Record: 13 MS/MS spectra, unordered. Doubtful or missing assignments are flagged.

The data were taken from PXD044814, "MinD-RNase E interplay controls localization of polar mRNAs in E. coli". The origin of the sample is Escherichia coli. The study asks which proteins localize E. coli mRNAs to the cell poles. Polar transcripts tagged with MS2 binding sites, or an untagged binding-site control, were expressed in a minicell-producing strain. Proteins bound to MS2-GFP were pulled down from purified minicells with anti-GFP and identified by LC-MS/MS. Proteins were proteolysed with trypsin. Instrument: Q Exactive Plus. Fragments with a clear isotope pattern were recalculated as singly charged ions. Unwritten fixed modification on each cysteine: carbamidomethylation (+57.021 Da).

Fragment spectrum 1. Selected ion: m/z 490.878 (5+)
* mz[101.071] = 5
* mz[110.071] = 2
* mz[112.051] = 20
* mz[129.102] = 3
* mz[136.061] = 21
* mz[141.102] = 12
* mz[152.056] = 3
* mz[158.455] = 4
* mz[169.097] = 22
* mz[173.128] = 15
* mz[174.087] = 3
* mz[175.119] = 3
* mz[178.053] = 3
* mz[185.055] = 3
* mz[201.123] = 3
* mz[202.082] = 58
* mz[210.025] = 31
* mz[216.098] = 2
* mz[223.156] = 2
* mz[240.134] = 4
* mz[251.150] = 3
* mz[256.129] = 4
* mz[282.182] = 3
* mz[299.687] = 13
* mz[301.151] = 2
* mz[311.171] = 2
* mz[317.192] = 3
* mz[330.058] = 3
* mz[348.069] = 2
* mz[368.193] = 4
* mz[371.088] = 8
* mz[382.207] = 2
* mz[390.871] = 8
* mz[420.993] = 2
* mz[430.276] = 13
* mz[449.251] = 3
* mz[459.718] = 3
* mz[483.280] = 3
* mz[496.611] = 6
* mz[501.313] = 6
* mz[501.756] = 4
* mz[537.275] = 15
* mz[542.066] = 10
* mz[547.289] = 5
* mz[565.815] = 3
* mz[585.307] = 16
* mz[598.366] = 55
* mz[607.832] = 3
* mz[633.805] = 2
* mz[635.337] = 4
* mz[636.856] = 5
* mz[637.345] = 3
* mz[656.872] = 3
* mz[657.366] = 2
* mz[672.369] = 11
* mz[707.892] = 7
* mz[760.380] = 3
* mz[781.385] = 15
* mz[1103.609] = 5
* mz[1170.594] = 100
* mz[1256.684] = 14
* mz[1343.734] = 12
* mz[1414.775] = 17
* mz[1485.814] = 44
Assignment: HLAKAPAKESAPAAAAPAAQPALAAR - 90%
Taxon: Escherichia coli | Observed mass: 2449.354 Da
Peak annotations:
598.37 → y6
1485.81 → b16
1414.78 → b15
430.28 → y4
299.69 → y6²⁺
1343.73 → b14
672.37 → b14²⁺
707.89 → b15²⁺
501.31 → y5
101.07 → imm Q
636.86 → b13²⁺
256.13 → internal SAP
368.19 → internal PAAQ
240.13 → internal APA
175.12 → y1
282.18 → internal PAL
483.28 → y10²⁺
251.15 → b2
317.19 → y3
223.16 → a2
382.21 → internal PAAAA
311.17 → internal APAA
110.07 → imm H

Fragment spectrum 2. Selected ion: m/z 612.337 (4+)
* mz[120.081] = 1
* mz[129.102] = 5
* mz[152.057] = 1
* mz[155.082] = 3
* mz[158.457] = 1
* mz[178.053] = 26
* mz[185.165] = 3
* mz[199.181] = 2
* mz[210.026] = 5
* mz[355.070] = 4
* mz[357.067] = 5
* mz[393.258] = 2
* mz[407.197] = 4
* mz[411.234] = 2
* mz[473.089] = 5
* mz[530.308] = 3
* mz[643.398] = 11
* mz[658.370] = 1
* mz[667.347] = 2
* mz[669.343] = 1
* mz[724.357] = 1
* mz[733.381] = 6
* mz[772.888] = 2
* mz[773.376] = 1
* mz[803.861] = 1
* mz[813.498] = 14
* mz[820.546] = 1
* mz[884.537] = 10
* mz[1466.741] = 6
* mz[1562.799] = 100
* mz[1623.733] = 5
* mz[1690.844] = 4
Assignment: M[Oxidation]RIILLGAPGAGKGTQAQFIMEK - 90%
Taxon: Escherichia coli | Observed mass: 2445.319 Da
Peak annotations:
1562.80 → y15
813.50 → b7
643.40 → b5
884.54 → b8
733.38 → y14²⁺
129.10 → y1-H2O
1690.84 → y17
407.20 → y3
155.08 → internal PG
530.31 → b4
772.89 → y15-H2O²⁺
411.23 → internal PGAGK
667.35 → y5
120.08 → imm F
669.34 → y12²⁺
773.38 → y15-NH3²⁺

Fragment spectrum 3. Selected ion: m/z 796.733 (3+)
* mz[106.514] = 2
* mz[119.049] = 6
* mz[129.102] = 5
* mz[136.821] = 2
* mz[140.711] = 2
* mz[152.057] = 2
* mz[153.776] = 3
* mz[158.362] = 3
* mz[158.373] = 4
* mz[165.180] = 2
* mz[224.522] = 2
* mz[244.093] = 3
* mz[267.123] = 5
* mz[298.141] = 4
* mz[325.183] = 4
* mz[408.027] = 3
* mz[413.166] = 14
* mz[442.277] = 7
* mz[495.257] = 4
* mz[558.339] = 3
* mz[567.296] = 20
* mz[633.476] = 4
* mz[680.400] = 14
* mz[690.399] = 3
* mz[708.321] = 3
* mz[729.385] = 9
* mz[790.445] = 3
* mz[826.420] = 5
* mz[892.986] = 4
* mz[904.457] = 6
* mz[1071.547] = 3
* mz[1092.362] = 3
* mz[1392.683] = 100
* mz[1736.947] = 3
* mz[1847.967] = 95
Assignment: [Gln->pyro-Glu]-QSVDQPVQTGYKAVDSM[Oxidation]IPIGR - 90%
Taxon: Escherichia coli | Observed mass: 2387.177 Da
Peak annotations:
1847.97 → y17
413.17 → b4
442.28 → y4
904.46 → y8
826.42 → y15²⁺
298.14 → b3

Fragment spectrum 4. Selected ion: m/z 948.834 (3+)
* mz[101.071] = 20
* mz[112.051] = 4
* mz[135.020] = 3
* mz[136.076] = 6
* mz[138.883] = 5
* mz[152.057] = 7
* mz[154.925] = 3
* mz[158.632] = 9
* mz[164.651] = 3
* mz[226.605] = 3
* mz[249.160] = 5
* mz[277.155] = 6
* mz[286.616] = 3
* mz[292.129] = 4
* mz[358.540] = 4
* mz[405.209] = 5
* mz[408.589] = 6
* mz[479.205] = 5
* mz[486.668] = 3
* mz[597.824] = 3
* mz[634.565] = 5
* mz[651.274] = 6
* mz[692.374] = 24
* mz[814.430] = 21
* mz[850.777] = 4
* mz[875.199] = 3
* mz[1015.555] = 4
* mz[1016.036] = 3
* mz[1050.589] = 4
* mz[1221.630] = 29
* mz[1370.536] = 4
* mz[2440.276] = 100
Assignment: LYQPQDATTNPSLILNAAQIPEYRK - 60%
Observed mass: 2843.480 Da
Peak annotations:
2440.28 → y22
692.37 → y5
101.07 → imm Q
277.16 → b2
136.08 → imm Y
249.16 → a2
405.21 → b3
1050.59 → y19²⁺
292.13 → internal YQ

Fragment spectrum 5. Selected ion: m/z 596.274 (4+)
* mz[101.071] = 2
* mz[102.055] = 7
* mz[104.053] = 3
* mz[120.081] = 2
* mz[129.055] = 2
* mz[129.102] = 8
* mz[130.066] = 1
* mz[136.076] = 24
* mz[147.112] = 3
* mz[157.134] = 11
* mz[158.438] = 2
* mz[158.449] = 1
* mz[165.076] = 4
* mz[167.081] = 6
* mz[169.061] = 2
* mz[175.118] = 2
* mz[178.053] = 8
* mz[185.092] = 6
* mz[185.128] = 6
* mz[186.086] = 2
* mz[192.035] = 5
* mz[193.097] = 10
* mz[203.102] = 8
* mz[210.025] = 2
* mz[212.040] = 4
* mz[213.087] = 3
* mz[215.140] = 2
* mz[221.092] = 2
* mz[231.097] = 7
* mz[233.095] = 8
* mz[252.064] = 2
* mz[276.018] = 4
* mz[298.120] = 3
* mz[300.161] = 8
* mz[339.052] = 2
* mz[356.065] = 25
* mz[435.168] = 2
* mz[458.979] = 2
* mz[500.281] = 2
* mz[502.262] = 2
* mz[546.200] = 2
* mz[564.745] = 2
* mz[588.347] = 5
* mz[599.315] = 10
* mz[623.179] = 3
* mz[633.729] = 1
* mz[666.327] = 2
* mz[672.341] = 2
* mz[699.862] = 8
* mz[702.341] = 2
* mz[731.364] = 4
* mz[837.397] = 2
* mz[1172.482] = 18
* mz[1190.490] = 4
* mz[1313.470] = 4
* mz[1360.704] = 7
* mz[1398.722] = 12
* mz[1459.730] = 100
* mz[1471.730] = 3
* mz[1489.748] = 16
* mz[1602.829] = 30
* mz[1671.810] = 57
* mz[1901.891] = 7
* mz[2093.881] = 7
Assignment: EMGYTEPDPRDDLSGMDVARK - 90%
Taxon: Escherichia coli | Observed mass: 2381.067 Da
Peak annotations:
1459.73 → y13
1671.81 → y15
136.08 → imm Y
193.10 → internal GY-CO
129.10 → y1-H2O
233.10 → a2
203.10 → internal TE-CO
231.10 → internal TE
102.06 → a1
1901.89 → y17
185.09 → internal PD-CO
588.35 → y5
104.05 → imm M
147.11 → y1
213.09 → internal PD
221.09 → internal GY

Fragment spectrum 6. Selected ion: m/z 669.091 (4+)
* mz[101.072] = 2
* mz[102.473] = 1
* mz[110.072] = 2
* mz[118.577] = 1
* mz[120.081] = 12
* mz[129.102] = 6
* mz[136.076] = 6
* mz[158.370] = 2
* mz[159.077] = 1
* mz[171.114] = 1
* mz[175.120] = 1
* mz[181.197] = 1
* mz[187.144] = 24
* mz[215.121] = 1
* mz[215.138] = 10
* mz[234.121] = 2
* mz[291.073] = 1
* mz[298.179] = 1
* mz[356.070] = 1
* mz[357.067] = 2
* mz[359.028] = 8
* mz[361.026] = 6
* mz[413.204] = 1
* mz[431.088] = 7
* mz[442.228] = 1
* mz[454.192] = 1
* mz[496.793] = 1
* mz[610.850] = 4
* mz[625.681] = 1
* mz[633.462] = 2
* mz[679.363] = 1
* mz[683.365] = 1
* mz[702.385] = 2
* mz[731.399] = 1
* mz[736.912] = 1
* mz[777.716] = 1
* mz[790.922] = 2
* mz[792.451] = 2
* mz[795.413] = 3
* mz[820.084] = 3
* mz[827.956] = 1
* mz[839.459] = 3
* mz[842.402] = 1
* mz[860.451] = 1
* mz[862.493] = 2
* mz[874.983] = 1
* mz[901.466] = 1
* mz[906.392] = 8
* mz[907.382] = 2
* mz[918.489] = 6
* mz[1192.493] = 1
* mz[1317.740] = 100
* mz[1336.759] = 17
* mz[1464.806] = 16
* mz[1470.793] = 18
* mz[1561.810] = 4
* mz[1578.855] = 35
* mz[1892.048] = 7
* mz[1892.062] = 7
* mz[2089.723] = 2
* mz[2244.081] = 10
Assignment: YSDNGSTLSAVNFPEVSLPLHGGRR - 90%
Taxon: Escherichia coli | Observed mass: 2672.335 Da
Peak annotations:
1317.74 → y12
1578.86 → y14
187.14 → internal TL-CO
1464.81 → y13
120.08 → imm F
215.14 → internal TL
918.49 → y17²⁺
136.08 → imm Y
1561.81 → y14-NH3
610.85 → y11²⁺
839.46 → y15²⁺
907.38 → b9-H2O
792.45 → y7
110.07 → imm H
171.11 → internal AV
874.98 → y16²⁺
1192.49 → b12-NH3
175.12 → y1
298.18 → internal SLP
413.20 → internal PEVS
159.08 → internal SA
496.79 → y9²⁺

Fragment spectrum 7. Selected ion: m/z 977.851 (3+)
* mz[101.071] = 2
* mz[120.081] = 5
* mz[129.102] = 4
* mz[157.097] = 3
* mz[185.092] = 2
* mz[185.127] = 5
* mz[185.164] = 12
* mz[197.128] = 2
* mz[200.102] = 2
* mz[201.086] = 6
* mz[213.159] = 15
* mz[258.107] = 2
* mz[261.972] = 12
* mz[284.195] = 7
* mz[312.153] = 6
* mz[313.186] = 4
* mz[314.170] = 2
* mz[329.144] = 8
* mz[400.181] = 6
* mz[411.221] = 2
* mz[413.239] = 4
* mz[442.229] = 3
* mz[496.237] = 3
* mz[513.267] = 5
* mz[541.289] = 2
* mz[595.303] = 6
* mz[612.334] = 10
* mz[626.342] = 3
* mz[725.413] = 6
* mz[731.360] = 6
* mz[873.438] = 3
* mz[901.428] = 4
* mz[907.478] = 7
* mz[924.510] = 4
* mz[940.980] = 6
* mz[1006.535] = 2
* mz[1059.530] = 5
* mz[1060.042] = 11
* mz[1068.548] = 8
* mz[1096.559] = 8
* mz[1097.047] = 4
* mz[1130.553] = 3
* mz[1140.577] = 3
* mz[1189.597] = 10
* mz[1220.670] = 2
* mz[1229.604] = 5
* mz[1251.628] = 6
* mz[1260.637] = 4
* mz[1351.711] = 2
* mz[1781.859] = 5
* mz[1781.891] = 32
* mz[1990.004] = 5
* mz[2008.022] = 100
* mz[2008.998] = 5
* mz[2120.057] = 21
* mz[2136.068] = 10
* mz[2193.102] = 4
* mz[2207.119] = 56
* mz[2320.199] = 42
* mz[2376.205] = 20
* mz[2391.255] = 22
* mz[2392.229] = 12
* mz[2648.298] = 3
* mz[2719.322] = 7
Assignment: VLAEQALAQPTTDELMTLVNKFIEEK - 90%
Taxon: Escherichia coli | Observed mass: 2930.531 Da
Peak annotations:
2008.02 → y17
2207.12 → y19
2320.20 → y20
2391.26 → y21
213.16 → b2
185.16 → a2
1060.04 → y18-NH3²⁺
2136.07 → y18
612.33 → b6
329.14 → internal AEQ
1068.55 → y18²⁺
284.20 → b3
907.48 → y7
2719.32 → y24
725.41 → b7
595.30 → b6-NH3
201.09 → internal AE
1251.63 → y22-NH3²⁺
400.18 → internal AEQA
1059.53 → y18-H2O²⁺
120.08 → imm F
1990.00 → y17-H2O
185.13 → internal LA
129.10 → y1-H2O
313.19 → internal QAL
924.51 → b9
413.24 → b4
2648.30 → y23
442.23 → internal LAEQ
1006.54 → y8
200.10 → internal QA
258.11 → internal EQ
101.07 → imm Q
1220.67 → y10
541.29 → b5
314.17 → internal LAE
1351.71 → y11

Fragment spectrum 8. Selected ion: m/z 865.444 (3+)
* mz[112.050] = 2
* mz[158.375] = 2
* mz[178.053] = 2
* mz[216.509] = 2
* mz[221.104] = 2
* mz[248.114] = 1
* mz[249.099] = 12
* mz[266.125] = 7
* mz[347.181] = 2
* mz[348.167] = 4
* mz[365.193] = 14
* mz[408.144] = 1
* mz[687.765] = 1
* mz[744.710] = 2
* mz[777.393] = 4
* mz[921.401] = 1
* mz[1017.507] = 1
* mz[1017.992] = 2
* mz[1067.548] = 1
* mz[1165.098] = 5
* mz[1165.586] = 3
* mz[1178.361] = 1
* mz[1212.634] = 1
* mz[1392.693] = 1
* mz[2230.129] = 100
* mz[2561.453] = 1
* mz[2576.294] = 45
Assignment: QHVPVFVTDEMVGHKLGEFAPTR - 60%
Observed mass: 2593.310 Da
Peak annotations:
2230.13 → y20
365.19 → b3
249.10 → b2-NH3
266.13 → b2
1165.10 → y21²⁺
777.39 → y7
348.17 → b3-NH3
347.18 → b3-H2O
248.11 → b2-H2O
1017.51 → y18²⁺
1212.63 → y11

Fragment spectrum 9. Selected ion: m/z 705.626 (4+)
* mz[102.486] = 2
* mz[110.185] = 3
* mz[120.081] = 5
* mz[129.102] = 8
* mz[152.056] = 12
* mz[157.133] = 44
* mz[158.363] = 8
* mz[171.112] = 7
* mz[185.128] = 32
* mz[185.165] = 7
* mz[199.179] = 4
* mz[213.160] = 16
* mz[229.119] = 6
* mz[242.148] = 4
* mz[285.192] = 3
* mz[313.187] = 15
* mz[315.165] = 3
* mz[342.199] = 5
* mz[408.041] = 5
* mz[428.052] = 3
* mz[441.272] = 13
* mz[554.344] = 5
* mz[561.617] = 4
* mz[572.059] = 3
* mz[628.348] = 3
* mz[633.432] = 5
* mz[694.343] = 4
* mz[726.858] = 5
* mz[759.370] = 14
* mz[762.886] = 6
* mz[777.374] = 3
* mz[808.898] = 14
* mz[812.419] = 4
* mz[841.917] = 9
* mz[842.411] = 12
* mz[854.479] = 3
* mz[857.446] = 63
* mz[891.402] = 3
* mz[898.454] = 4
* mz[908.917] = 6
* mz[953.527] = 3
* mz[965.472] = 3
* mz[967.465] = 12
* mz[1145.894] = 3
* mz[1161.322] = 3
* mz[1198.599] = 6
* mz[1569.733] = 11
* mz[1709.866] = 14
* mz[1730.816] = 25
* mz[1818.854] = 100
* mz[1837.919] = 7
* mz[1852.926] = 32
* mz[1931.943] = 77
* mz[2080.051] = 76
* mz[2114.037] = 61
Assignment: IGAAIGSGIGGLGLIEENHTSLMNGGPRK - 90%
Taxon: Escherichia coli | Observed mass: 2818.475 Da
Peak annotations:
2080.05 → y20
1852.93 → y17
313.19 → b4
842.41 → y15²⁺ M+1
1569.73 → y14
841.92 → y15²⁺
129.10 → y1-H2O
171.11 → b2
242.15 → b3
898.45 → y16²⁺
561.62 → y15³⁺
628.35 → y6
285.19 → a4
315.17 → internal IGSG
854.48 → b11

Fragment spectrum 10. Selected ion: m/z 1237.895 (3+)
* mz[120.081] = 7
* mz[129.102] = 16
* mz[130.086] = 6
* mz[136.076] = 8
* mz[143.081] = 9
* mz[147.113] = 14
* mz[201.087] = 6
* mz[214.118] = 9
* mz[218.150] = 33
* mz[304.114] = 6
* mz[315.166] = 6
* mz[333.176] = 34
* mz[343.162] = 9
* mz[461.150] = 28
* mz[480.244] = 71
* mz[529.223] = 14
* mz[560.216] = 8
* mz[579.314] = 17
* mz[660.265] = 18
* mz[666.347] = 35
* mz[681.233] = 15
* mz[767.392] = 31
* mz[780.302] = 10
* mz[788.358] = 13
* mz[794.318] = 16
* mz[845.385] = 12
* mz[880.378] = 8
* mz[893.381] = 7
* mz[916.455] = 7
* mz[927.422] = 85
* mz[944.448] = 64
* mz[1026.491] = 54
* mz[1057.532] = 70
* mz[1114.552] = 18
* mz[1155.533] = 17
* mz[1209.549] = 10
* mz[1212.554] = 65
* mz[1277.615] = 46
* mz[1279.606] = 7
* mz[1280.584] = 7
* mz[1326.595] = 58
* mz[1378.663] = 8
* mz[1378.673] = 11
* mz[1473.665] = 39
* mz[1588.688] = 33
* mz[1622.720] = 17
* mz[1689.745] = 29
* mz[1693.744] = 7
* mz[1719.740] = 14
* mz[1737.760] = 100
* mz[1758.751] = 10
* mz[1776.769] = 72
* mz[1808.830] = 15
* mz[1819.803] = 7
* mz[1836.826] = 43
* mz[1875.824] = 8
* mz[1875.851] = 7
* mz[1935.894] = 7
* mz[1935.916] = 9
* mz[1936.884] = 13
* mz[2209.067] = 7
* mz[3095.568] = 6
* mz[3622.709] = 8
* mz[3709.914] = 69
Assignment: AAAEGEMKGVLGYTEDDVVSTDFNGEVCTSVFDAK - 99%
Taxon: Escherichia coli | Observed mass: 3710.663 Da
Peak annotations:
1737.76 → b17
927.42 → y8
1776.77 → y16
480.24 → y4
1057.53 → b11
1212.55 → y11
944.45 → b10
1326.60 → y12
1026.49 → y9
1277.62 → b13
1836.83 → b18
1473.67 → y13
666.35 → y6
333.18 → y3
218.15 → y2
1588.69 → y14
767.39 → y7
1689.75 → y15
461.15 → internal TEDD
660.27 → b7
1114.55 → b12
1155.53 → y10
1622.72 → b16
579.31 → y5
129.10 → y1-H2O
1808.83 → a18
147.11 → y1
529.22 → b6
1719.74 → b17-H2O
1936.88 → b19 M+1
788.36 → b8
845.39 → b9
1758.75 → y16-H2O
343.16 → b4
214.12 → b3
143.08 → b2
136.08 → imm Y
880.38 → y16-NH3²⁺
1378.66 → b14
916.46 → a10
1875.85 → y17
1819.80 → b18-NH3
1935.89 → b19
120.08 → imm F
201.09 → internal AE
315.17 → y3-H2O
130.09 → y1-NH3
304.11 → internal STD

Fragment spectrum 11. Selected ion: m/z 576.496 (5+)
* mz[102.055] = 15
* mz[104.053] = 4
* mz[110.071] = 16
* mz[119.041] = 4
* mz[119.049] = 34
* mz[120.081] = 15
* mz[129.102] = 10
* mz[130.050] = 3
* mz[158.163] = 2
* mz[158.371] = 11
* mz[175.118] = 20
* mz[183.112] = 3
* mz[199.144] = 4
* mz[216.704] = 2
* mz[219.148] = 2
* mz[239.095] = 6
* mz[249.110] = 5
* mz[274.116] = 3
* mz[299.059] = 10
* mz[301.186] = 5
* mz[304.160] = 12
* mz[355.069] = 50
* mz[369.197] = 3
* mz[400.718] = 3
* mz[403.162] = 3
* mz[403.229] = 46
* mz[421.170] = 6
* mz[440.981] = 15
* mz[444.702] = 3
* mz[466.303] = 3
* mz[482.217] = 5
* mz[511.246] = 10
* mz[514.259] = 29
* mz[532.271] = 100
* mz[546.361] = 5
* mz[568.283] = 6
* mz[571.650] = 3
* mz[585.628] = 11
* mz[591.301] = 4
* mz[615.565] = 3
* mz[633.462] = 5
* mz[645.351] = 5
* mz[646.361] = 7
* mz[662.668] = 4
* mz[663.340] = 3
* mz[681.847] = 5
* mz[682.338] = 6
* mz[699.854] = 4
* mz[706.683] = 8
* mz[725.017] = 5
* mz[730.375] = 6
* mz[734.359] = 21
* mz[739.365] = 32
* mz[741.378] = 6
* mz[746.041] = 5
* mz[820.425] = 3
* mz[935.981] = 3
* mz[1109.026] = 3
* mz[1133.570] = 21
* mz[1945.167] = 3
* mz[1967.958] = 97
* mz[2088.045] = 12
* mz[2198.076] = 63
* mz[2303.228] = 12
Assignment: QYEPHRINIIDTPGHVDFTIEVER - 90%
Taxon: Escherichia coli | Observed mass: 2877.444 Da
Peak annotations:
532.27 → y4
1967.96 → b17-H2O
403.23 → y3
514.26 → y4-H2O
175.12 → y1
110.07 → imm H
120.08 → imm F
102.06 → imm E
304.16 → y2
511.25 → b8-NH3²⁺
741.38 → y13-H2O²⁺
421.17 → b3
645.35 → y5
681.85 → b11-NH3²⁺
699.85 → y12²⁺
662.67 → b17³⁺
591.30 → b15³⁺
935.98 → b16²⁺
403.16 → b3-H2O
1109.03 → b19-NH3²⁺
274.12 → b2-H2O

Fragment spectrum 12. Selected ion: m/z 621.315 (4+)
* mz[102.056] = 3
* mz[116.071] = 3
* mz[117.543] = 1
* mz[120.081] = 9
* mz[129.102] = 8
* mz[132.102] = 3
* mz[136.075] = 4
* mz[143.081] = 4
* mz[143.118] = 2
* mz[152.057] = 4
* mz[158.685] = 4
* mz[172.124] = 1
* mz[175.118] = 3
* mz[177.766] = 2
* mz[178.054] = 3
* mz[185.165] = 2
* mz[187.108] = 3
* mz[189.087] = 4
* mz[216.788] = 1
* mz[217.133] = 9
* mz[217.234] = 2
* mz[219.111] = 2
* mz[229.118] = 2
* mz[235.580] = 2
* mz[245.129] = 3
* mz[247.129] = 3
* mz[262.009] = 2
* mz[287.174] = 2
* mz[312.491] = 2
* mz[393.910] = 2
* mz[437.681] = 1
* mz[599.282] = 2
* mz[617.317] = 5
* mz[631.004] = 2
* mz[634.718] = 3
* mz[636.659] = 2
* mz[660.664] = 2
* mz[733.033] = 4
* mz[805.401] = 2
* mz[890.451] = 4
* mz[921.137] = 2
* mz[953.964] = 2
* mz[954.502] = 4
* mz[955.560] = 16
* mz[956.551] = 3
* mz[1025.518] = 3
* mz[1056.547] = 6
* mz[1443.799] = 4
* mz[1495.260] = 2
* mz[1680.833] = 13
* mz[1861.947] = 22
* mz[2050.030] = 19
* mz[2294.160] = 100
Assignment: STPFAAQVAAERCADAVKEYGIK - 90%
Taxon: Escherichia coli | Observed mass: 2481.231 Da
Peak annotations:
2294.16 → y21
2050.03 → y19
1680.83 → y15
120.08 → imm F
217.13 → internal PF-CO
129.10 → y1-H2O
890.45 → y16²⁺
189.09 → b2
143.08 → internal AA
733.03 → y20³⁺
136.08 → imm Y
1025.52 → y19²⁺
245.13 → internal PF
102.06 → imm E
805.40 → y14²⁺
219.11 → internal FA
636.66 → y17³⁺

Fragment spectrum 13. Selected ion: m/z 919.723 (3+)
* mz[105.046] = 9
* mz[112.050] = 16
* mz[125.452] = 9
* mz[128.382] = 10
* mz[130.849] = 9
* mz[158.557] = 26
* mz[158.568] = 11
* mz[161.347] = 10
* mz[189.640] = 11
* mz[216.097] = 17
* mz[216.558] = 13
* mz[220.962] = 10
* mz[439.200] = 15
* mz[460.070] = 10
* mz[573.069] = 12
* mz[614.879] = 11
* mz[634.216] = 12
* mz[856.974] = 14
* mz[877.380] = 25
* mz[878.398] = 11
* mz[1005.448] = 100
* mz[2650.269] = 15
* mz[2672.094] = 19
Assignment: NVGSFDNNDENVGSGM[Oxidation]VGAPACGDVMK - 60%
Observed mass: 2756.147 Da
Peak annotations:
1005.45 → y10
877.38 → y8
439.20 → y8²⁺